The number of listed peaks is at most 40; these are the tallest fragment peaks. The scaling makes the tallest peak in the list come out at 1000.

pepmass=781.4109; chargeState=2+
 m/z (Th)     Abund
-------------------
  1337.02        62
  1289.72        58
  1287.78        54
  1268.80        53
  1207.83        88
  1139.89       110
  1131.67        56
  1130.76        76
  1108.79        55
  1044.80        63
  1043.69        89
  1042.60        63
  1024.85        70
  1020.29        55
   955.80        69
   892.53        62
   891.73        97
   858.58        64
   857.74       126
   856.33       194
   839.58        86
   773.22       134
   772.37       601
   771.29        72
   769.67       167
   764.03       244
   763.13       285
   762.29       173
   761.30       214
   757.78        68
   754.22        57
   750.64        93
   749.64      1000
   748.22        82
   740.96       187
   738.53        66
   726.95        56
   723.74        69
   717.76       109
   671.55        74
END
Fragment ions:
738.53,y6
839.58,y7
1108.79,y10
1207.83,y11
1337.02,y12
717.76,y13++
723.74,b7
1024.85,b10
1139.89,b11
1268.80,b12
772.37,precursor-H2O++
Top hit: KPEVGIVTVTDEM(ox)K, probability 99%
PTMs: oxidation on M13
Matched intensity: 25%
Backbone bonds with an ion: 9 of 13
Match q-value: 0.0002
Measured neutral mass: 1560.807 Da
Order not shown by the fragments: G5-V7, V9-T10, M13-K14

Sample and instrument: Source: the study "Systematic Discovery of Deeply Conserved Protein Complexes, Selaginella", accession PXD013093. The sample was obtained from Selaginella moellendorffii. Sample conditions: run type: fraction series; material: green tissue; extract: native protein extract, size exclusion chromatography; fraction: SEC fraction 03. The digesting enzyme was trypsin. Spectra were acquired on Orbitrap Fusion Lumos. Fragment masses are of low resolution, good to about 0.5 m/z.